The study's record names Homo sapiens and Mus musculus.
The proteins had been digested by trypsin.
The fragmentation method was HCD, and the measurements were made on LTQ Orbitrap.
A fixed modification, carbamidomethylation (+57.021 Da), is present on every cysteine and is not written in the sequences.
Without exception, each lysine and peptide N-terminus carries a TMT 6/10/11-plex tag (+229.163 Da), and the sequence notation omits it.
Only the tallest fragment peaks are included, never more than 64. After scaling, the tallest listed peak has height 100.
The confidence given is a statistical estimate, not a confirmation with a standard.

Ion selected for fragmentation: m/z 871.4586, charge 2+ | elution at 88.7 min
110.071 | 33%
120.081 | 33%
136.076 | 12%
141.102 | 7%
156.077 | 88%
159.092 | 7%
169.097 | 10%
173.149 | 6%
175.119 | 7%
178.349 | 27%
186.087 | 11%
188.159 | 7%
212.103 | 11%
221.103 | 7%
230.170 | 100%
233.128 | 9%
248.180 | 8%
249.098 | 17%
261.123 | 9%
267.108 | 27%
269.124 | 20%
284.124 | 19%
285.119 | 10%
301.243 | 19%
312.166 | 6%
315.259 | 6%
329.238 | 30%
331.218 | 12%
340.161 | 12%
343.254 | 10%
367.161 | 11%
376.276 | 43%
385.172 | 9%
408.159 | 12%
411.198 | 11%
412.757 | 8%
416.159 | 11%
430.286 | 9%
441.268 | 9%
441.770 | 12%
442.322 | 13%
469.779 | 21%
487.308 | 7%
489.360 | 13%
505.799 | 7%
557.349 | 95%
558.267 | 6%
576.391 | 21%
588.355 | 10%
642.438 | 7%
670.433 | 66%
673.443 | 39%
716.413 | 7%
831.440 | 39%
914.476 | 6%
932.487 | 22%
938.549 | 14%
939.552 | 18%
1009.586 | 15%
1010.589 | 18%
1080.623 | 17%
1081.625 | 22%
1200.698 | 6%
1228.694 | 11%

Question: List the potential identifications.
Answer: VIDLPGGGAAFVMEH [99%]

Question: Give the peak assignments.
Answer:
110.07	imm(H)
120.08	imm(F)
156.08	y1
186.09	int. GGA
212.10	int. PGG
230.17	intact tag
267.11	y2-H2O
269.12	int. PGGG
285.12	y2
301.24	a1
329.24	b1
340.16	int. PGGGA
411.20	int. PGGGAA
416.16	y3
442.32	b2
557.35	b3
642.44	a4
670.43	b4
938.55	b8
1009.59	b9
1010.59	b9+i
1080.62	b10
1081.63	b10+i